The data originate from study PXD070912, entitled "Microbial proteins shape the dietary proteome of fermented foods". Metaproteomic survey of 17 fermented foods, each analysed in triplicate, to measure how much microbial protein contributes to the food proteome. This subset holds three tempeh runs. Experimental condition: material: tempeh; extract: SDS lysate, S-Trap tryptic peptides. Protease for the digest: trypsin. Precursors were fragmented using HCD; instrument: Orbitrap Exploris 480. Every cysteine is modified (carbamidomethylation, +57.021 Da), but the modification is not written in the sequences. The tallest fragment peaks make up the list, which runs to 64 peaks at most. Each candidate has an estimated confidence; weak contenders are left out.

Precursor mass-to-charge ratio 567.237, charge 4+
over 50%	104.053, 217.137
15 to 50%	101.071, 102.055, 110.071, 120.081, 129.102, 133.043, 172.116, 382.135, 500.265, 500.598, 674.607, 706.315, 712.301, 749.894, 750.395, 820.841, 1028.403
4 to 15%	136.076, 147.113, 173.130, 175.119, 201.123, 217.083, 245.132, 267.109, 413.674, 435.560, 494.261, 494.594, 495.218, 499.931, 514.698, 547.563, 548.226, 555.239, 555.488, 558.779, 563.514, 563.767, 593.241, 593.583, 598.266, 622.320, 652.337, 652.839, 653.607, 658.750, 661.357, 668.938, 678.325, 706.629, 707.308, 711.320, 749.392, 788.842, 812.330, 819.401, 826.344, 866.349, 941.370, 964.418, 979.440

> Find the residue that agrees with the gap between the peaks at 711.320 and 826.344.
A residue mass of 115.027, that of aspartate (D), matches the observed gap of 115.024.

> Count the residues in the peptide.
Residues: 18.

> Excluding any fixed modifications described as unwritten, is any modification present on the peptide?
Yes; oxidation on M16.

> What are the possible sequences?
MIDEHPNLCQSDDECM[Oxidation]KK
Estimated confidence: 0.99

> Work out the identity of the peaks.
Q immonium = 101.071; E immonium = 102.055; M immonium = 104.053; H immonium = 110.071; y1-18 = 129.102; C(cam) immonium = 133.043; y1 = 147.113; a2 = 217.137; b2 = 245.132; internal-EH = 267.109; internal-DEH = 382.135; y6^2+ = 413.674; internal-IDEH = 495.218; y13^3+ = 547.563; y10^2+ = 658.750; y16^3+ = 674.607; y5 = 711.320; y17^3+ = 712.301; y13-64^2+ = 788.842; y13-17^2+ = 812.330; y13^2+ = 820.841; y6 = 826.344; y7 = 941.370; y8 = 1028.403

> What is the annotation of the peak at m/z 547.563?
The signal at m/z 547.563 corresponds to y13^3+, namely the last 13 residues (PNLCQSDDECMKK), charge 3+.

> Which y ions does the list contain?
y1, y5, y6, y7, y8, y10, y13, y16 and y17.